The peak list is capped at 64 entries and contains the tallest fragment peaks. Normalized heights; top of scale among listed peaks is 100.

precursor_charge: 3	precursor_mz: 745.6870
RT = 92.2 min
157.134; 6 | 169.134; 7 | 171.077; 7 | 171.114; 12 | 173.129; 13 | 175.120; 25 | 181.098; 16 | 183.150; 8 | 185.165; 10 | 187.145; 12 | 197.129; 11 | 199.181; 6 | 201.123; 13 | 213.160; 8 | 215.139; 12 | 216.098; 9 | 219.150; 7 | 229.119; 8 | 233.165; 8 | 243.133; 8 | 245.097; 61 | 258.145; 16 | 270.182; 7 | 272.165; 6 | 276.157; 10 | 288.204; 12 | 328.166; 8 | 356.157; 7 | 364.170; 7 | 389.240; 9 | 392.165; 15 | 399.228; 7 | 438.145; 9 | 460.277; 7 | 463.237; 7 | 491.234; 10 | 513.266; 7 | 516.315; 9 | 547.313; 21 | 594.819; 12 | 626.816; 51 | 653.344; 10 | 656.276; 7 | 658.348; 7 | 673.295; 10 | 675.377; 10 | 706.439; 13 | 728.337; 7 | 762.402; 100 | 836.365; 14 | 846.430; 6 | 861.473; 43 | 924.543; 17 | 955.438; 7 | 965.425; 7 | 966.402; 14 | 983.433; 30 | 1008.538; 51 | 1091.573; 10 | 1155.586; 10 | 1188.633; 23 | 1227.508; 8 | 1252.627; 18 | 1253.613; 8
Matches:
1) LGVENC[+57.0215]YFPM[+15.9949]FVSQSALEK - 0.99
Modified residues: carbamidomethylation on C6 and oxidation on M10
Calculated mass: 2234.0388 Da
Precursor error: +0.2 ppm
Explained intensity: 72%
Backbone bonds with an ion: 16 of 18
Protein's organism: Homo sapiens
Neutral mass: 2234.039 Da
Peak annotations:
762.40 → y7
245.10 → internal-PM[+15.9949]
1008.54 → y9
626.82 → y11^2+
861.47 → y8
983.43 → b8
1188.63 → y11-64
547.31 → y5
1252.63 → y11
258.15 → y2-18
392.17 → internal-FPM[+15.9949]
966.40 → b8-17
836.37 → b7
201.12 → internal-VE-28
594.82 → y11-64^2+
215.14 → internal-LE-28
171.11 → b2
1091.57 → y10-64
673.30 → b6
491.23 → internal-PM[+15.9949]FV
1155.59 → y10
675.38 → y6
276.16 → y2
389.24 → y3
438.15 → internal-NC[+57.0215]Y
216.10 → internal-SQ
243.13 → internal-LE
1227.51 → b10
229.12 → internal-VE
965.43 → b8-18
658.35 → y6-17
955.44 → a8
270.18 → b3
460.28 → y4
399.23 → b4
656.28 → b6-17
513.27 → b5

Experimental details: Sampled organism(s): Homo sapiens. Experimental condition: time: 7 h; method: label-free. Protease used: trypsin. Fragment ions were generated by HCD.